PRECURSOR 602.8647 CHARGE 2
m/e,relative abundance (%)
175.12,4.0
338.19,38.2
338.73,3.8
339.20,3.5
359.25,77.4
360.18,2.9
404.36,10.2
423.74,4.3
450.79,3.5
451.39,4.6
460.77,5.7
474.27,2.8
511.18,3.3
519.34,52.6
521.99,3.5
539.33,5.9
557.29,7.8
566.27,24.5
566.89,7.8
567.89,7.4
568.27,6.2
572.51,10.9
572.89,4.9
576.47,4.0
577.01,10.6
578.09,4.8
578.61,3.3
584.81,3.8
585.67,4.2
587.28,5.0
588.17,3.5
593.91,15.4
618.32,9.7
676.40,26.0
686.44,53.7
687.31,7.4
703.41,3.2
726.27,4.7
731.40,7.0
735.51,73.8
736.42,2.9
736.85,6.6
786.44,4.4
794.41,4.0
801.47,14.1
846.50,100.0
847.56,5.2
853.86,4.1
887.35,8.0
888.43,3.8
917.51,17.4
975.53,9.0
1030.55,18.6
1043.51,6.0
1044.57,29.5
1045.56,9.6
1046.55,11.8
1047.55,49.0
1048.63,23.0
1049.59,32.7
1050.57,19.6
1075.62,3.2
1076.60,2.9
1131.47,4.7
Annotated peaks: 175.12 y1 +R, 359.25 y3 +AL, 474.27 y4 +D, 587.28 y5 +L, 686.44 y6 +V, 801.47 y7 +D, 404.36 b1 +(tmtpro)-V, 519.34 b2 +D, 618.32 b3 +V, 731.40 b4 +L, 846.50 b5 +D, 917.51 b6 +A, 1030.55 b7 +L, 593.91 precursor-H2O²⁺, 360.18 y3 13C, 687.31 y6 13C, 847.56 b5 13C
Sequence: (tmtpro)-VDVLDALR [very high]
Precursor error: +0.1 ppm
Bonds covered: 7 of 7
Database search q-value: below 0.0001
Taxon: Streptomyces formicae
Precursor neutral mass: 1203.715 Da
Stretches of unproven order: none

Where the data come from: Organism(s): Streptomyces formicae. The sample: material: whole-cell biomass; medium: SFM agar; time: 5 days growth. For digestion, trypsin was used. Instrument: Orbitrap Eclipse (fragmentation by CID). MS2 resolution: low (0.5 m/z tolerance).